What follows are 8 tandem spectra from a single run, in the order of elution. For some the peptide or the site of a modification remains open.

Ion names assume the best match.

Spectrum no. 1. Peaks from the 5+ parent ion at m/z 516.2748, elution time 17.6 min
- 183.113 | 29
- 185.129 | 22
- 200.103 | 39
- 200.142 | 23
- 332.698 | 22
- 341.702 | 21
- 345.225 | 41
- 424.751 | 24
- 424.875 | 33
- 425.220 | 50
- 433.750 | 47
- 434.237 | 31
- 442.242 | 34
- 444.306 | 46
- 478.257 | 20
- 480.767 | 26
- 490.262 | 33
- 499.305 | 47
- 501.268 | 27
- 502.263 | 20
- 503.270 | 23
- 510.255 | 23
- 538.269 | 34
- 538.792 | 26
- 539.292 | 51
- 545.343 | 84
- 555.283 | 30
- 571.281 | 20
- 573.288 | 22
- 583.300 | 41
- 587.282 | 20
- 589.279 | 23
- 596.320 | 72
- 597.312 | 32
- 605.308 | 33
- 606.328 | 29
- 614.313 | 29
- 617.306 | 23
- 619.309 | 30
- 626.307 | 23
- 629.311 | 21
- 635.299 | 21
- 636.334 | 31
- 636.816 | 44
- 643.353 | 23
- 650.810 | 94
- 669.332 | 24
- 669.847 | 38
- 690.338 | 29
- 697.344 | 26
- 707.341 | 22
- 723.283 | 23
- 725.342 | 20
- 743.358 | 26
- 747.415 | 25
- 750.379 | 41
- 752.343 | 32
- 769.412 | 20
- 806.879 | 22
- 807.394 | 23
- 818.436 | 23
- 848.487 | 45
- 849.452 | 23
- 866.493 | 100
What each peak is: none made
Proposed peptides: no confident match

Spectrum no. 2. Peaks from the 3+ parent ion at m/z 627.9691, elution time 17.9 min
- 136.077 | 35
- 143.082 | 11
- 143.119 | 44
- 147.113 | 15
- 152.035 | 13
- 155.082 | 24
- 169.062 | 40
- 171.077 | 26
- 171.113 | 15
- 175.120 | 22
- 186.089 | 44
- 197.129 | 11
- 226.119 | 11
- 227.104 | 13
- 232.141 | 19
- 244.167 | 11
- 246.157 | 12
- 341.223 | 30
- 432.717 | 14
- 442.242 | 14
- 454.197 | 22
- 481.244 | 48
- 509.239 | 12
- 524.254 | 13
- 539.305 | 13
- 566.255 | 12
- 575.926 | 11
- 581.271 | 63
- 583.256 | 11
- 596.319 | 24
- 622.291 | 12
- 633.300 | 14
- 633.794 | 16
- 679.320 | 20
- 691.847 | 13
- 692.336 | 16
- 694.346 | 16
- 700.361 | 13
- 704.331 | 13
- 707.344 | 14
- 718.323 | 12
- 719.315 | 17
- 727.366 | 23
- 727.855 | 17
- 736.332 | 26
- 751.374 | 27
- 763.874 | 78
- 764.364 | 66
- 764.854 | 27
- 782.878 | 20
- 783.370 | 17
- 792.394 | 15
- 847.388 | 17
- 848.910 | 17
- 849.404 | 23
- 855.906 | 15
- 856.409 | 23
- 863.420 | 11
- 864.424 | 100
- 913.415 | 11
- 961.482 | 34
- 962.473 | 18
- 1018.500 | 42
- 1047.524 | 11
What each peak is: [(175.120, "y1"), (232.141, "y2"), (524.254, "y4"), (581.271, "y5"), (694.346, "y6"), (751.374, "y7"), (864.424, "y8"), (432.717, "y8++"), (961.482, "y9"), (481.244, "y9++"), (1018.500, "y10"), (707.344, "y14++"), (763.874, "y15++"), (848.910, "y17++"), (186.089, "b2"), (736.332, "b8"), (847.388, "y8-NH3"), (783.370, "y16-H2O++"), (169.062, "b2-NH3"), (718.323, "b8-H2O"), (719.315, "b8-NH3"), (622.291, "precursor-NH3+++"), (143.082, "int P[+15.9949]G-CO"), (143.119, "int GI-CO"), (155.082, "int GP"), (171.077, "int P[+15.9949]G"), (171.113, "int GI"), (226.119, "int PQ"), (227.104, "int P[+15.9949]P[+15.9949]"), (454.197, "int P[+15.9949]GP[+15.9949]P[+15.9949]G"), (509.239, "int P[+15.9949]P[+15.9949]GPQ"), (136.077, "immonium Y"), (849.404, "y17++ 13C")]
Proposed peptides: {"GQP[+15.9949]GP[+15.9949]P[+15.9949]GPQGPP[+15.9949]GIGYEGR": "60%", "GQP[+15.9949]GPP[+15.9949]GP[+15.9949]QGPP[+15.9949]GIGYEGR": "10%", "GQP[+15.9949]GP[+15.9949]PGP[+15.9949]QGPP[+15.9949]GIGYEGR": "5%"}
Same sequence; the site is what is uncertain.

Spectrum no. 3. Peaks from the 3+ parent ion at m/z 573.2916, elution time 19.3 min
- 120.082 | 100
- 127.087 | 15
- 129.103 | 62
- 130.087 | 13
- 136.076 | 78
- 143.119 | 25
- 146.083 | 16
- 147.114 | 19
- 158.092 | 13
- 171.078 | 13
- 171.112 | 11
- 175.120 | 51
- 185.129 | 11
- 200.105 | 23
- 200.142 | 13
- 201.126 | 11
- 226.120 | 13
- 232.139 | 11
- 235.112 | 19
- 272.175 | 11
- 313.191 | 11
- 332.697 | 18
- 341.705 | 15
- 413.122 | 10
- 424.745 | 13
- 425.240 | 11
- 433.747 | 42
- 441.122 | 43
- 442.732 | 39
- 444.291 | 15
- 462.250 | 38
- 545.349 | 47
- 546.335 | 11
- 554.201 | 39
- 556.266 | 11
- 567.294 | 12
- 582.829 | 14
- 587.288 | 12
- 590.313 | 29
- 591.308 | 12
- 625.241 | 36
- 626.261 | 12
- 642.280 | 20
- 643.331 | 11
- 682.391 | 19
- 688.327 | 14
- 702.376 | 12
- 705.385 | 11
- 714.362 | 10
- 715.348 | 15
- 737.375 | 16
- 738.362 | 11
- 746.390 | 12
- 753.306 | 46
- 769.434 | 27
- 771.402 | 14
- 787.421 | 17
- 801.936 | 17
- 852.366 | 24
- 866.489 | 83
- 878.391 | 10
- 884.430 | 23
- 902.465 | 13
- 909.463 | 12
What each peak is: [(175.120, "y1"), (444.291, "y4"), (545.349, "y5"), (682.391, "y6"), (341.705, "y6++"), (769.434, "y7"), (866.489, "y8"), (433.747, "y8++"), (582.829, "y11++"), (441.122, "b3"), (554.201, "b4"), (625.241, "b5"), (753.306, "b6"), (852.366, "b7"), (158.092, "y1-NH3"), (332.697, "y6-H2O++"), (424.745, "y8-H2O++"), (425.240, "y8-NH3++"), (413.122, "a3")]
Proposed peptides: {"[+27.9949]-DC[+57.0215]HLAQVPSHTVVAR": "85%"}
Formula: C72H116N24O23S; Theoretical neutral mass: 1716.8366 Da; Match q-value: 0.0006

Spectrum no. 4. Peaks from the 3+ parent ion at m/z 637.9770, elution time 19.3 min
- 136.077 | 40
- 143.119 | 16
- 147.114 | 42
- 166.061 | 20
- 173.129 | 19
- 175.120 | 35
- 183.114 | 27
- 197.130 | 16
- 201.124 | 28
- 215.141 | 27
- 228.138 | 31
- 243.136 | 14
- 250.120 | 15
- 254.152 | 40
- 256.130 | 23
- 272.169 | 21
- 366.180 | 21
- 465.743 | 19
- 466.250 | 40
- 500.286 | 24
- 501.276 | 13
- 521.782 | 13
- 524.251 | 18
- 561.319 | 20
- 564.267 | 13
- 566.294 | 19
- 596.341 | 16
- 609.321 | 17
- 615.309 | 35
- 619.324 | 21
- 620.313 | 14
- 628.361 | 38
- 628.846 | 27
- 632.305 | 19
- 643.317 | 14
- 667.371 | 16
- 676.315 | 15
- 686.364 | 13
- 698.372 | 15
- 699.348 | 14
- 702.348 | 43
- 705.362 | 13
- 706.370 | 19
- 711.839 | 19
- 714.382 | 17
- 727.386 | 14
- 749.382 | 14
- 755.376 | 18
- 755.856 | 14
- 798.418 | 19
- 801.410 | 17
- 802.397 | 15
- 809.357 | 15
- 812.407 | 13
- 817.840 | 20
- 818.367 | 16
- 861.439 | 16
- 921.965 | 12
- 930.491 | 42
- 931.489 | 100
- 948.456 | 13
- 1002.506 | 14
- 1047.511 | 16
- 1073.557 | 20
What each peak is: [(147.114, "y1"), (561.319, "y5"), (698.372, "y6"), (861.439, "y7"), (564.267, "y9++"), (643.317, "y11++"), (711.839, "y12++"), (256.130, "b2"), (817.840, "b14-H2O++"), (228.138, "a2"), (632.305, "precursor-NH3+++"), (136.077, "immonium Y")]
Proposed peptides: {"[+27.9949]-LNFSHGTHEYHAETIK": "85%"}
Formula: C85H122N24O27; Theoretical neutral mass: 1910.8911 Da; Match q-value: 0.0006

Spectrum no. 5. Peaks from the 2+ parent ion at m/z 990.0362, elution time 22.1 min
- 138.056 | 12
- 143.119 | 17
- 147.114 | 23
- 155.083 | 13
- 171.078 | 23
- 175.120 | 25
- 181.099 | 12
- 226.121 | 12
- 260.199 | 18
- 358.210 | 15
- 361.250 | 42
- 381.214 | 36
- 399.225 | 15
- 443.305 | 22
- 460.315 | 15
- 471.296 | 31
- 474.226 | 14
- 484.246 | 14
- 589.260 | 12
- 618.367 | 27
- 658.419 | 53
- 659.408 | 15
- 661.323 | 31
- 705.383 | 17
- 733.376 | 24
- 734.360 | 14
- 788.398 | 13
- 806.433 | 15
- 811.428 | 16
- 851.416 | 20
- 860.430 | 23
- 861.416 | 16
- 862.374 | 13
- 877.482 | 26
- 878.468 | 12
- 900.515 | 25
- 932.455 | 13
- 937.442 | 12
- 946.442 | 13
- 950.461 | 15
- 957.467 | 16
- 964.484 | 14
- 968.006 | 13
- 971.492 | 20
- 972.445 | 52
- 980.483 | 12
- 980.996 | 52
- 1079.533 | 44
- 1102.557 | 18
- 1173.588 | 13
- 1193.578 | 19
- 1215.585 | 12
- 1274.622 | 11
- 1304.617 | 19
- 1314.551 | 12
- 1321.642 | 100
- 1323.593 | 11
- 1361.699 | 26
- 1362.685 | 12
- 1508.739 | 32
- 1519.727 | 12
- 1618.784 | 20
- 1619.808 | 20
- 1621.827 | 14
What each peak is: [(147.114, "y1"), (260.199, "y2"), (361.250, "y3"), (460.315, "y4"), (658.419, "y6"), (900.515, "y8"), (1102.557, "y10"), (1173.588, "y11"), (1361.699, "y13"), (1508.739, "y14"), (1621.827, "y15"), (811.428, "y15++"), (358.210, "b3"), (471.296, "b4"), (618.367, "b5"), (705.383, "b6"), (806.433, "b7"), (877.482, "b8"), (1079.533, "b10"), (1193.578, "b11"), (1321.642, "b12"), (661.323, "b12++"), (1519.727, "b14"), (1618.784, "b15"), (860.430, "b16++"), (1304.617, "b12-NH3"), (851.416, "b16-H2O++"), (226.121, "int QP"), (399.225, "int PTVT")]
Proposed peptides: {"K[+14.0157]SQIFSTASDNQPTVTIK": "90%"}
Formula: C86H143N23O30; Theoretical neutral mass: 1978.0371 Da; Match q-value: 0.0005

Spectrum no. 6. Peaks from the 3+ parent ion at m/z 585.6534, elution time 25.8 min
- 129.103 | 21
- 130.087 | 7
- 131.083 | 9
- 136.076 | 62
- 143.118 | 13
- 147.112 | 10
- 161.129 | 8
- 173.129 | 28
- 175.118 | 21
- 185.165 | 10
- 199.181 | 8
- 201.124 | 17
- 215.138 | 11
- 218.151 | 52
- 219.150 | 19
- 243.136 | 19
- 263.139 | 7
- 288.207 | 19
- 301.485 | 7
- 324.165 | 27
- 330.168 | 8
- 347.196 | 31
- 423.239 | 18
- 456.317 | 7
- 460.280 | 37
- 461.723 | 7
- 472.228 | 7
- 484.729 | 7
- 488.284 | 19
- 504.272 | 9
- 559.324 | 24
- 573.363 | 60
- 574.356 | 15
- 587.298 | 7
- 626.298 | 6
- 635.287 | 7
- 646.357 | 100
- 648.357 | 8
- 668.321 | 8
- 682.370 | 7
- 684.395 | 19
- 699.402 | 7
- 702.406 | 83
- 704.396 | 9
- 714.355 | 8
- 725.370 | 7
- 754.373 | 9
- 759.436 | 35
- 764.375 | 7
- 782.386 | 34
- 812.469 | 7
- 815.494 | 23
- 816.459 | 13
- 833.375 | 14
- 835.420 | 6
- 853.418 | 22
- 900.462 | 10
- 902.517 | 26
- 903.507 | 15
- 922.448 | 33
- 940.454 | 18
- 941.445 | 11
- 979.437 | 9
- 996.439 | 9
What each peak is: [(161.129, "y1"), (218.151, "y2"), (347.196, "y3"), (460.280, "y4"), (573.363, "y5"), (702.406, "y6"), (815.494, "y7"), (902.517, "y8"), (324.165, "b3"), (423.239, "b4"), (725.370, "b8"), (782.386, "b9"), (853.418, "b10"), (940.454, "b11"), (143.118, "y1-H2O"), (201.124, "y2-NH3"), (330.168, "y3-NH3"), (684.395, "y6-H2O"), (764.375, "b9-H2O"), (835.420, "b10-H2O"), (922.448, "b11-H2O"), (461.723, "b11-H2O++"), (215.138, "int LE-CO"), (243.136, "int LE")]
Proposed peptides: {"VSHVSTGGGASLELLEGK[+14.0157]": "65%", "VSHVSTGGGASLELLE[+14.0157]GK": "5%"}
Same sequence; the site is what is uncertain.

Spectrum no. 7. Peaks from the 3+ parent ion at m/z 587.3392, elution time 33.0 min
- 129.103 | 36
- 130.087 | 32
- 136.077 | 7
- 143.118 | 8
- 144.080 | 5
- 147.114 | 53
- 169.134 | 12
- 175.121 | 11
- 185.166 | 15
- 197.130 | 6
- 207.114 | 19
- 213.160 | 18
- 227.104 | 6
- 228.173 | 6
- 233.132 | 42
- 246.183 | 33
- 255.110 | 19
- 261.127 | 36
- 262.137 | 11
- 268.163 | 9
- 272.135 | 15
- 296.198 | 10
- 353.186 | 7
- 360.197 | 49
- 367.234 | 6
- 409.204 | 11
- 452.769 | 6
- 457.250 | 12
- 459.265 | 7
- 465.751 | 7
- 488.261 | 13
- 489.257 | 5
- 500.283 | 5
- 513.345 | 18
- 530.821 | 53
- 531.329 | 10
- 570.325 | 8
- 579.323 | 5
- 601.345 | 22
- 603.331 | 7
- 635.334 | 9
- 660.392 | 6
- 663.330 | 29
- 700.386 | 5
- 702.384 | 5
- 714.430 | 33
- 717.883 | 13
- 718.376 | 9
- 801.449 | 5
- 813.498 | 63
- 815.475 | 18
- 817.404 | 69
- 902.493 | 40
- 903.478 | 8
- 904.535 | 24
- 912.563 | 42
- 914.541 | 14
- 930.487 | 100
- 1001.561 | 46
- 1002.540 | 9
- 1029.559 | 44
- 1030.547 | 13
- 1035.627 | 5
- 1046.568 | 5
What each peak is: none made
Proposed peptides: unknown

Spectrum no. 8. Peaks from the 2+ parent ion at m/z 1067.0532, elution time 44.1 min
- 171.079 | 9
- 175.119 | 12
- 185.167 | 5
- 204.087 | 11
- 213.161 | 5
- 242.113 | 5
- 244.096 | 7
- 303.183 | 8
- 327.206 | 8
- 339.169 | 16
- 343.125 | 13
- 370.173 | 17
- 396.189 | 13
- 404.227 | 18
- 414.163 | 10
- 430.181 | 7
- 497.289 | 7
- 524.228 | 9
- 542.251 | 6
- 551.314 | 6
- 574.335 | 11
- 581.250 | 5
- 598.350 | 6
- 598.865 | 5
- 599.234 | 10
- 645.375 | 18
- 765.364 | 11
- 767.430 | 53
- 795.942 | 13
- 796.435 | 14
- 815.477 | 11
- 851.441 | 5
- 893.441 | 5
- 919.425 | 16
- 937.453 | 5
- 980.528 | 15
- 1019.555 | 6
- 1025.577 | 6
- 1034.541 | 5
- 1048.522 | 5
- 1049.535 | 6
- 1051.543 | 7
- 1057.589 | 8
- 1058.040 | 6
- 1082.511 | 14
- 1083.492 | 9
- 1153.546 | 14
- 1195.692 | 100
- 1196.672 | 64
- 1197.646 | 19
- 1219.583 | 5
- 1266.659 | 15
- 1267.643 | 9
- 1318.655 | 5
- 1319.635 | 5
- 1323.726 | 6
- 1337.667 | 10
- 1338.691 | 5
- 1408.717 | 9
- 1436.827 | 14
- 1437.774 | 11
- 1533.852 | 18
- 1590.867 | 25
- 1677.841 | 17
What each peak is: [(919.425, "y8"), (1082.511, "y9"), (1153.546, "y10"), (1337.667, "y12"), (1408.717, "y13"), (1677.841, "y16"), (213.161, "b2"), (327.206, "b3"), (796.435, "b8"), (980.528, "b10"), (1319.635, "y12-H2O"), (1034.541, "b11-NH3"), (1197.646, "b12-NH3"), (185.167, "a2"), (1058.040, "precursor-H2O++")]
Proposed peptides: {"VINEPTAAALAYGLDKSEDK[+27.9949]": "25%", "VINEPTAAALAYGLDK[+27.9949]SEDK": "10%"}
Same sequence; the site is what is uncertain.

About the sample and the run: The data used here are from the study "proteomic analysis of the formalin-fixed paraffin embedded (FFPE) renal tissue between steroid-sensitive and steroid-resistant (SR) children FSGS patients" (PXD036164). Derived from Homo sapiens. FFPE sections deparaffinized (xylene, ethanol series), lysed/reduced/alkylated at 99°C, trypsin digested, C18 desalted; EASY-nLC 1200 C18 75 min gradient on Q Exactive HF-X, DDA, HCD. Sample conditions: material: kidney biopsy, formalin-fixed paraffin-embedded; clinical group: focal segmental glomerulosclerosis (children). For digestion, trypsin was used. The peptide ions were fragmented by HCD.